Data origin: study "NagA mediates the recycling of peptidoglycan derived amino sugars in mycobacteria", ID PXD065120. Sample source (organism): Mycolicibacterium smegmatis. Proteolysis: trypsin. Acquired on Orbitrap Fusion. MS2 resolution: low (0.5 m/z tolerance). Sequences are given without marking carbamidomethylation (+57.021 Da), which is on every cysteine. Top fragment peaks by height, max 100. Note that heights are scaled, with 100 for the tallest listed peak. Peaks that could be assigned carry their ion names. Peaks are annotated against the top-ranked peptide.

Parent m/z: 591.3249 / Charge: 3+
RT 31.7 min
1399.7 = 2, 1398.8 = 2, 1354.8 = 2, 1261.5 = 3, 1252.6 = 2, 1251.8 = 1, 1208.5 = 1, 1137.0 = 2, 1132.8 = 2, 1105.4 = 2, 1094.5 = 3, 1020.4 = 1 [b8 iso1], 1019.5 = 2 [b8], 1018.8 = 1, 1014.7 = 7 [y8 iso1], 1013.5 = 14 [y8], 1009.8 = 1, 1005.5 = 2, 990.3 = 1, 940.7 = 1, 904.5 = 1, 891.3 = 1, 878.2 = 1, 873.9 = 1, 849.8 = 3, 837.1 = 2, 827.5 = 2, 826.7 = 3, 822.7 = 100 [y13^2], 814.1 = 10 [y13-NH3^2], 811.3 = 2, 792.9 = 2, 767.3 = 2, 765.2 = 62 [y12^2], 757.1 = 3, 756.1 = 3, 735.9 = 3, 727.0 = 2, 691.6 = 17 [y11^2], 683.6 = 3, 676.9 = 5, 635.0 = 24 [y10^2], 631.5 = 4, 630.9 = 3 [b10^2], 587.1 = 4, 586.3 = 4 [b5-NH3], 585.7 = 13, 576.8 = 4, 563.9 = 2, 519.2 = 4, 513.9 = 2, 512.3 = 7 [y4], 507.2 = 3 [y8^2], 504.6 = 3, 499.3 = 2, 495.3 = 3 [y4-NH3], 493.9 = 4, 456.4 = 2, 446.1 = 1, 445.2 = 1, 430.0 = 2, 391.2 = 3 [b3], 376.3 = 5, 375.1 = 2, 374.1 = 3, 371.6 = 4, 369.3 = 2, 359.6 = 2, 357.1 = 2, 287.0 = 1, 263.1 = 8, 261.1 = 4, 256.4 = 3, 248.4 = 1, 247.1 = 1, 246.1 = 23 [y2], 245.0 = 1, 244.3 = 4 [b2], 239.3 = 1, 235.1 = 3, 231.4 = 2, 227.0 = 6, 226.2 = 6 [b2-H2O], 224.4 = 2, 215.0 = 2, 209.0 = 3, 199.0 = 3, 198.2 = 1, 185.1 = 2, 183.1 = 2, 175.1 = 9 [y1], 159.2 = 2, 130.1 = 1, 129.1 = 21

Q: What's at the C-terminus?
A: That is arginine (R).

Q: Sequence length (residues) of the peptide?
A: The peptide is 14 residues long.

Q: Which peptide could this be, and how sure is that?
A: {"KDFIVRPYQIHEAR": "high"}